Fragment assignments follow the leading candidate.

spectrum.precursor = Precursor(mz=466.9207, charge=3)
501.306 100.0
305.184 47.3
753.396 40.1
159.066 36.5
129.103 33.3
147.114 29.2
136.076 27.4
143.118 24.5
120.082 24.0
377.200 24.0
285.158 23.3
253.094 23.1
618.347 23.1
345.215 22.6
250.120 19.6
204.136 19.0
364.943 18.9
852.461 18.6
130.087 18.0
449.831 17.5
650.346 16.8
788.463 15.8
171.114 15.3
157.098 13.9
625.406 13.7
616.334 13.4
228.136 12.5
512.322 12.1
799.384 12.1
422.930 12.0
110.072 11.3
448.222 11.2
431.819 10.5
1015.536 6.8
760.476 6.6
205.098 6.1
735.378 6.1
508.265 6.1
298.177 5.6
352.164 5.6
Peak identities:
  147.114 y1
  204.136 y2
  305.184 y3
  501.306 y5
  616.334 y6
  753.396 y7
  377.200 y7 2+
  852.461 y8
  508.265 y9 2+
  650.346 y12 2+
  157.098 b2
  130.087 y1-NH3
  735.378 y7-H2O
  129.103 a2
  143.118 internal GI-CO
  171.114 internal GI
  228.136 internal IN
  253.094 internal HD
  285.158 internal GIN
  298.177 internal PVT
  352.164 internal VHD
  448.222 internal GINY
  110.072 Imm-H
  136.076 Imm-Y
Match: VGINYVHDPVTGK (0.99)
Monoisotopic mass: 1397.7303 Da
Error: +7.1 ppm
Taxon: Homo sapiens
Stretches of unproven order: I3-N4, P9-V10

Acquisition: organism=Homo sapiens. Fragmentation technique: HCD.